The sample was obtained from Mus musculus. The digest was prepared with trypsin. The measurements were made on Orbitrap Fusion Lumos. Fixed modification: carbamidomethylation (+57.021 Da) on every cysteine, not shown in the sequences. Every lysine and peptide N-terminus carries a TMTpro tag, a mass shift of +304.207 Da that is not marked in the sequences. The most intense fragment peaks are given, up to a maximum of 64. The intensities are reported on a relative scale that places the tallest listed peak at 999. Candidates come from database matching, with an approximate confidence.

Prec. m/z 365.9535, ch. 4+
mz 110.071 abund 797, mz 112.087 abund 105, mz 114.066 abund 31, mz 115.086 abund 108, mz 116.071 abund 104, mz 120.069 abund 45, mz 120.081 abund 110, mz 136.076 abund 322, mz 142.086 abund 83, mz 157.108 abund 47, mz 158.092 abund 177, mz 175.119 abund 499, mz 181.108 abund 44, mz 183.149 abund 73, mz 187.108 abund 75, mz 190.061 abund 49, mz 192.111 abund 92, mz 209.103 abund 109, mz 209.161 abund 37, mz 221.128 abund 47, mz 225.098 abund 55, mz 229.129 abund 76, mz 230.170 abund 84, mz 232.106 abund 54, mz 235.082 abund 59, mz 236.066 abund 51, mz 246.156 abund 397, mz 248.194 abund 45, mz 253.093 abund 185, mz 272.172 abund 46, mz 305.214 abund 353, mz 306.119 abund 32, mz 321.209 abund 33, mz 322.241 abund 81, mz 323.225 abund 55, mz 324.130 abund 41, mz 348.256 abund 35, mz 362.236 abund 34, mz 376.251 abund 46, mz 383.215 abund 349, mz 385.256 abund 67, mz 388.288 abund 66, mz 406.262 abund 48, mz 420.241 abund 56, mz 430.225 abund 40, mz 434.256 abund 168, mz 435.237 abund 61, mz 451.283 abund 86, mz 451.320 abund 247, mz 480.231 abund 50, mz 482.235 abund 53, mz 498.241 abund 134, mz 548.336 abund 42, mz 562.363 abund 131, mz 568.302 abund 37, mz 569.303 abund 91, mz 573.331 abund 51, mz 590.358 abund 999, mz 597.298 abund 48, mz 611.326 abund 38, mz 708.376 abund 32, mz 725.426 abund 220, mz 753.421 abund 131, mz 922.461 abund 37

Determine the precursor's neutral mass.
Neutral mass = 4 × (m/z − 1.00728) = 1459.785 Da.

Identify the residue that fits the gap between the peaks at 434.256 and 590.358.
The distance between the peaks is 156.102, which fits the residue mass of arginine (R), 156.101.

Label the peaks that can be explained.
110.071 H immonium, 112.087 R-NH3 immonium, 136.076 Y immonium, 157.108 y1-H2O, 158.092 y1-NH3, 175.119 y1, 181.108 internal HA-CO, 192.111 y3^2+, 209.103 internal HA, 225.098 internal DH-CO, 229.129 y2-NH3, 246.156 y2, 253.093 internal DH, 305.214 tag ion, 324.130 internal DHA, 383.215 y3, 406.262 a1, 434.256 b1, 480.231 y4-H2O, 498.241 y4, 562.363 a2, 573.331 b2-NH3, 590.358 b2, 611.326 y5, 708.376 y6, 725.426 a3, 753.421 b3

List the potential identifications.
{"ERYPIDHAR": "99%"}